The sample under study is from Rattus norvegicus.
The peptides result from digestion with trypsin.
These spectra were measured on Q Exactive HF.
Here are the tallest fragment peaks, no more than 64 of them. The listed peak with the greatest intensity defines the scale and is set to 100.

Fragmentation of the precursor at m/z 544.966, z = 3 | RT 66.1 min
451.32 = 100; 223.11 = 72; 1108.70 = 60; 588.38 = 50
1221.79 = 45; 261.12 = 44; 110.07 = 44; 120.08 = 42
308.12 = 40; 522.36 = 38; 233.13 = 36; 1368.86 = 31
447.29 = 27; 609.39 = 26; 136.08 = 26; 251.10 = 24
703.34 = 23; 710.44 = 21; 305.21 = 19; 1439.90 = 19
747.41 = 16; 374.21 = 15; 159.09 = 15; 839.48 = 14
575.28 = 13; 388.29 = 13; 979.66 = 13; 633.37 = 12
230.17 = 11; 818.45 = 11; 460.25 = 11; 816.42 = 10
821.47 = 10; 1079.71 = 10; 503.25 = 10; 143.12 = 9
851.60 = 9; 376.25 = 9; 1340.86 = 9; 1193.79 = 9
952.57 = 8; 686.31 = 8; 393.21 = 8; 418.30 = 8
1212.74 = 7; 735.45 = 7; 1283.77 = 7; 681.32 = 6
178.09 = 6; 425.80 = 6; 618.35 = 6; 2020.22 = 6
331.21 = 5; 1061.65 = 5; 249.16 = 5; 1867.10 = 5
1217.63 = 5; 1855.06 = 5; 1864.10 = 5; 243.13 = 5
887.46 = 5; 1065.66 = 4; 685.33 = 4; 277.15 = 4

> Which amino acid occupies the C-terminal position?
Lysine, K.

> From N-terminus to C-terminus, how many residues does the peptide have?
Its length is 12 residues.

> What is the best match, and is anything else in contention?
SYGIPYIETSAK(+304.21)
Posterior probability: 99%

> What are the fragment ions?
{"y1": 451.32, "y2": 522.36, "y3": 609.39, "y4": 710.44, "y5": 839.48, "y6": 952.57, "b2": 251.10, "b3": 308.12, "b6": 681.32, "y5-H2O": 821.47, "a2": 223.11, "int IPY": 374.21, "int PYIE": 503.25, "imm Y": 136.08, "intact tag": 305.21}

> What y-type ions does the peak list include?
y1, y2, y3, y4, y5 and y6.